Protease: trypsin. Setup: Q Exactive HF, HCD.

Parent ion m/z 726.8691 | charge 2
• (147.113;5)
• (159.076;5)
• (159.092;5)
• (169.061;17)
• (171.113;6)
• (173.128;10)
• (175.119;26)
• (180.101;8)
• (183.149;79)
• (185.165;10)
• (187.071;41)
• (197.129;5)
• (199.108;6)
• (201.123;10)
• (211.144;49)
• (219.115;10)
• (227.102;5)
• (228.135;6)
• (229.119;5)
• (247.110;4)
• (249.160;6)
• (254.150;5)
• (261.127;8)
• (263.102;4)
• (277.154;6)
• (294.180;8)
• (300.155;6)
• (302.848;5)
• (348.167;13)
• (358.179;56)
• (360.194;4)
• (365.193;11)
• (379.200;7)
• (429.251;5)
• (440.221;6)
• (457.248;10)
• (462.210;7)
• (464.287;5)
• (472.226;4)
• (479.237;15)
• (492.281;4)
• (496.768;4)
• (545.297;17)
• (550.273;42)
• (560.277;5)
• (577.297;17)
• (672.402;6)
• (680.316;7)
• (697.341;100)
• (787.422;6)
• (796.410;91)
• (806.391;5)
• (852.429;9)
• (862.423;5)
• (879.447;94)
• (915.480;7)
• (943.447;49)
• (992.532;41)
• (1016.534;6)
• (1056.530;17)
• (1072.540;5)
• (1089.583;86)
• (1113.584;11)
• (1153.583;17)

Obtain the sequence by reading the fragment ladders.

Converting the precursor at m/z 726.8691 (2+) to neutral mass gives 1451.724 Da.

y-ion ladder, read starting at the C-terminus, from H2O plus a proton (19.018):
y1 175.119: +156.101 = R
y2 365.193: +190.074 = W(+3.99)
y3 479.237: +114.044 = N
y4 550.273: +71.036 = A
y5 697.341: +147.068 = F
y6 796.410: +99.069 = V
y7 943.447: +147.037 = M(+15.99)
y8 1056.530: +113.083 = L/I
y9 1153.583: +97.053 = P
From the end of the y ladder to the whole peptide (MH+): 299.15 = possibly L/I + W

From a start of one proton (1.007), the b ions read from the N-terminal end:
b? 187.071: +186.064 = possibly W, or A + D, or E + G
b? 300.155: +113.084 = L/I

Sequence with mass gaps: (186.064 Da)LPLM[Oxidation]VFANW[Trp->Kynurenin]R. L is written for L/I.

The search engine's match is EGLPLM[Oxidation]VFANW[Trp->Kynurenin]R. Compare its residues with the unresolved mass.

EG weighs 186.064, for the gap of 186.064.
The peptide's calculated mass is 1451.723 Da.

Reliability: high, 90%
Peak labels:
175.119 → y1
365.193 → y2
479.237 → y3
550.273 → y4
697.341 → y5
796.410 → y6
943.447 → y7
472.226 → y7 2+
1056.530 → y8
1153.583 → y9
577.297 → y9 2+
187.071 → b2
300.155 → b3
348.167 → y2-NH3
462.210 → y3-NH3
680.316 → y5-NH3
879.447 → y7-CH4SO
992.532 → y8-CH4SO
1089.583 → y9-CH4SO
545.297 → y9-CH4SO 2+
169.061 → b2-H2O
379.200 → b4-H2O
492.281 → b5-H2O
159.076 → a2
171.113 → internal GL
183.149 → internal LP-CO
211.144 → internal LP
219.115 → internal M[Oxidation]V-CO
247.110 → internal M[Oxidation]V
261.127 → internal LM[Oxidation]
358.179 → internal PLM[Oxidation]
360.194 → internal LM[Oxidation]V
457.248 → internal PLM[Oxidation]V
159.092 → immonium W